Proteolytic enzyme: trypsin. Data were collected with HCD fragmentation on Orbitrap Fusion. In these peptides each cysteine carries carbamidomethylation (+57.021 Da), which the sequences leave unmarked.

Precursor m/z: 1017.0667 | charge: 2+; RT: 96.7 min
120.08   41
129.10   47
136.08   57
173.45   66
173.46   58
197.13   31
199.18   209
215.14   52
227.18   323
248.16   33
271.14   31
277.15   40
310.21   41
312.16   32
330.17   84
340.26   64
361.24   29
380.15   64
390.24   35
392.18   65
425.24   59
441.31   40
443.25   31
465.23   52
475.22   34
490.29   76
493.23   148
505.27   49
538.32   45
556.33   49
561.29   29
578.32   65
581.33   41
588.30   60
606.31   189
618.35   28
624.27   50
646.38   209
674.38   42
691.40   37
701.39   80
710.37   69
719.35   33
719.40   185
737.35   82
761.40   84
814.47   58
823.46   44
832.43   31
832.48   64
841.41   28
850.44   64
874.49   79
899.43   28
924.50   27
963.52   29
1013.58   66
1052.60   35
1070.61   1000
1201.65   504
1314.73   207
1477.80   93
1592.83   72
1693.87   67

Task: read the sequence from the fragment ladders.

Precursor m/z = 1017.0667, charge = 2+, neutral mass = 2032.119 Da.

We read the y series from the C-terminus, starting from water plus a proton (19.018):
y2 248.16: +229.14 = a gap that could be K + T
y3 361.24: +113.08 = L/I
y4 490.29: +129.05 = E
y(n) 646.38: +156.09 = a gap that could be R, or G + V
y(n) 761.40: +115.02 = D
y(n) 874.49: +113.09 = L/I
y(n) 1070.61: +196.12 = a gap that could be P + V
y(n) 1201.65: +131.04 = M
y(n) 1314.73: +113.08 = L/I
y(n) 1477.80: +163.07 = Y
y(n) 1592.83: +115.03 = D
y(n) 1693.87: +101.04 = T
Subtract the last y ion from the whole peptide (MH+): 339.26 = a gap of unknown composition

b series, read from the N-terminus, beginning at a proton (1.007):
b2 227.18: +226.17 = tentatively L/I + L/I
b3 340.26: +113.08 = L/I
b4 441.31: +101.05 = T
b5 556.33: +115.02 = D
b6 719.40: +163.07 = Y
b7 832.48: +113.08 = L/I
b8 963.52: +131.04 = M

These singly charged ions give only part of the sequence: [gap 226.17]LTDYLM[gap 196.12]LD[gap 156.09]EL[gap 229.14]. L stands for leucine or isoleucine, which have the same mass.

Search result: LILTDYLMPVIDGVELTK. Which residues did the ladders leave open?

Gap 226.17 -> LI (226.168)
Gap 196.12 -> PV (196.121)
Gap 156.09 -> GV (156.090)
Gap 229.14 -> TK (229.143)
Its calculated mass is 2032.117 Da, and the precursor gives 2032.119.

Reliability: confident
Peak identities: {"y2": 248.16, "y3": 361.24, "y4": 490.29, "y6": 646.38, "y7": 761.40, "y8": 874.49, "y10": 1070.61, "y11": 1201.65, "y12": 1314.73, "y13": 1477.80, "y14": 1592.83, "y15": 1693.87, "b2": 227.18, "b3": 340.26, "b4": 441.31, "b5": 556.33, "b6": 719.40, "b7": 832.48, "b8": 963.52, "y1-H2O": 129.10, "y10-H2O": 1052.60, "b5-H2O": 538.32, "b6-H2O": 701.39, "b7-H2O": 814.47, "a2": 199.18, "a6": 691.40, "internal PV": 197.13, "internal LT": 215.14, "internal YL": 277.15, "internal PVI": 310.21, "internal LTD-H2O": 312.16, "internal LTD": 330.17, "internal TDY": 380.15, "internal DYL": 392.18, "internal PVID": 425.24, "internal ILTD": 443.25, "internal LTDY": 493.23, "internal PVIDGV": 581.33, "Imm-Y": 136.08}